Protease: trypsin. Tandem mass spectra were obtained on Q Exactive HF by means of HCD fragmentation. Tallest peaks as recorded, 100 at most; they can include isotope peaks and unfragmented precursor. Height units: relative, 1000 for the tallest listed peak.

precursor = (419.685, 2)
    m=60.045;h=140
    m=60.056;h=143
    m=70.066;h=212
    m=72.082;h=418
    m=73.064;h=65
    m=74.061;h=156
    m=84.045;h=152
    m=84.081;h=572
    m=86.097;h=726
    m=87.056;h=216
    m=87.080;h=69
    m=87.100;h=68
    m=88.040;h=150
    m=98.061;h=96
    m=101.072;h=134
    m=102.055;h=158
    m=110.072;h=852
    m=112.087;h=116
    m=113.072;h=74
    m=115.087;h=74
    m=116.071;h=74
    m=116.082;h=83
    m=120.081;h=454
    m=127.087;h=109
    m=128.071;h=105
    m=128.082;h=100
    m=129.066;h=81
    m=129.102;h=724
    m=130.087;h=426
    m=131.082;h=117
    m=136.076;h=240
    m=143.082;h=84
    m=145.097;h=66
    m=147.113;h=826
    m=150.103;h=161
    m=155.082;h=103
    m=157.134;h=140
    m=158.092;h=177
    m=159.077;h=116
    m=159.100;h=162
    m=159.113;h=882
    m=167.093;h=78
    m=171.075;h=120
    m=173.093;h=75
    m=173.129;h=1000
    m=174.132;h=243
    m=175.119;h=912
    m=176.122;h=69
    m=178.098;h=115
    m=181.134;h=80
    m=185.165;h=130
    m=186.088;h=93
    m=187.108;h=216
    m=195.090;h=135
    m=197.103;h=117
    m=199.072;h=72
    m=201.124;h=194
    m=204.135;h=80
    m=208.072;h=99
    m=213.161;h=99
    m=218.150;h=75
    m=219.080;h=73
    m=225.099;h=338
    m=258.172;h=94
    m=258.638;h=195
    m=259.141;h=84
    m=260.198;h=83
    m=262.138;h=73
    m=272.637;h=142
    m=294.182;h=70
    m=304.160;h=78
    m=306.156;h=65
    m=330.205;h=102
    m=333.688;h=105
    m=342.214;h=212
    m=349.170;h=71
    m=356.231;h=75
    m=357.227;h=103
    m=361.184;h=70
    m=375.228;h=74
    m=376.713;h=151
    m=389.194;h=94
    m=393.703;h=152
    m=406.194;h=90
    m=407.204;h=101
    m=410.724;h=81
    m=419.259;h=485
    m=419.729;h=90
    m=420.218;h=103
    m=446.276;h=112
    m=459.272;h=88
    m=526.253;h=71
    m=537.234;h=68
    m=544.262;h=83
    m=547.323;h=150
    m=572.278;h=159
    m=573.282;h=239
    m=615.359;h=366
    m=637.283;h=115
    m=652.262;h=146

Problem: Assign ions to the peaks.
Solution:
60.045  a1
72.082  Imm-V
84.081  Imm-K-NH3
88.040  Imm-D
129.102  y1-H2O
130.087  y1-NH3
147.113  y1
159.113  a2
187.108  b2
195.090  y4-NH3++
262.138  y2
349.170  y3
406.194  y4
537.234  y5
652.262  y6

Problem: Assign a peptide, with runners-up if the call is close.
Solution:
1. SVDMGSDK - high